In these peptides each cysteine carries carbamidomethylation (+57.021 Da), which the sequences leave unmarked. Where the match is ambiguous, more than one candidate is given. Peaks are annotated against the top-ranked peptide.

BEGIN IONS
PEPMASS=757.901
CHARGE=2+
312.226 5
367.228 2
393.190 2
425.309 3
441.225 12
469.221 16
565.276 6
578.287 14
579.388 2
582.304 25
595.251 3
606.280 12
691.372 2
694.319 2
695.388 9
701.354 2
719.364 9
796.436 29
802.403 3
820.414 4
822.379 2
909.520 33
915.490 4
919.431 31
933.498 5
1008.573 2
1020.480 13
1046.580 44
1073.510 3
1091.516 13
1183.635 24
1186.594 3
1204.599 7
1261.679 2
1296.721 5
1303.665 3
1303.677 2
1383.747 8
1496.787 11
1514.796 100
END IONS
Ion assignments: 582.30 is y4 | 695.39 is y5 +I | 796.44 is y6 +T | 909.52 is y7 +L | 1046.58 is y8 +H | 1183.64 is y9 +H | 1296.72 is y10 +L | 1383.75 is y11 +S | 469.22 is b4 | 606.28 is b5 +H | 719.36 is b6 +L | 820.41 is b7 +T | 933.50 is b8 +I | 565.28 is y4-NH3 | 701.35 is b6-H2O | 802.40 is b7-H2O | 915.49 is b8-H2O | 441.23 is a4 | 578.29 is a5 | 691.37 is a6 | 1514.80 is parent
Call: MSLHHLTIPYFR
Estimated confidence: 0.99
Modified residues: none | Calculated monoisotopic mass: 1513.7864 Da | Bonds covered: 8 of 11 | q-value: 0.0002 | From protein: Alpha-1-antichymotrypsin (SERPINA3, P01011) | Protein positions: 244-255 | Measured neutral mass: 1513.787 Da | Specificity: one end was not made by the enzyme | Order not shown by the fragments: P9-R12

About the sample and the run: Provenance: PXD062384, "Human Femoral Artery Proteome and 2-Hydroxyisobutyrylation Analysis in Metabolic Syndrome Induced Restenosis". Sample: Homo sapiens. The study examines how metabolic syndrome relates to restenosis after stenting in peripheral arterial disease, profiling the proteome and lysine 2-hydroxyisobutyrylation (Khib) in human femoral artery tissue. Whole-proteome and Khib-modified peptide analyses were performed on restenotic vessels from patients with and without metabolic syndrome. Tissue ground in liquid nitrogen, lysed in Triton X-100 buffer with protease inhibitors, acetone precipitated, trypsin digested, reduced and alkylated, desalted on Strata X SPE; Khib peptide enrichment for the modification analysis; timsTOF Pro LC-MS/MS. Enzyme used for proteolysis: trypsin. The mass spectrometer was timsTOF Pro. Fragment peaks have been charge-reduced to 1+ wherever their charge could be determined.